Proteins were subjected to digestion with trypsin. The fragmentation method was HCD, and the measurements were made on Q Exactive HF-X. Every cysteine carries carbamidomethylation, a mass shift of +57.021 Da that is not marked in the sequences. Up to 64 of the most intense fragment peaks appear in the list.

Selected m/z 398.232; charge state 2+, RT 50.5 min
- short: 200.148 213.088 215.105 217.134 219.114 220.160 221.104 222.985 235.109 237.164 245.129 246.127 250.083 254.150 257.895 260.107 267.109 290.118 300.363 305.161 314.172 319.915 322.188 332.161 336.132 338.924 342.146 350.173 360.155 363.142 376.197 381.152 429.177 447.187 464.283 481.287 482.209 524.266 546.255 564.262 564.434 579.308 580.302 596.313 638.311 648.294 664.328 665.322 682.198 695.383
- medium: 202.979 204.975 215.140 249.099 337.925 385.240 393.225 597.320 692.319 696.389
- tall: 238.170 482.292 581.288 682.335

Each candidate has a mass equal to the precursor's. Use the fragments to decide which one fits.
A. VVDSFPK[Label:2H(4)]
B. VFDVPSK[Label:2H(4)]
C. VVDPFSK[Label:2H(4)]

The answer is C.

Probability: 99%
Annotated peaks:
482.29  y4
238.17  y2
597.32  y5
696.39  y6
385.24  y3
332.16  int. PFS
464.28  y4-H2O
220.16  y2-H2O
360.16  int. DPF
447.19  int. DPFS
579.31  y5-H2O
314.17  b3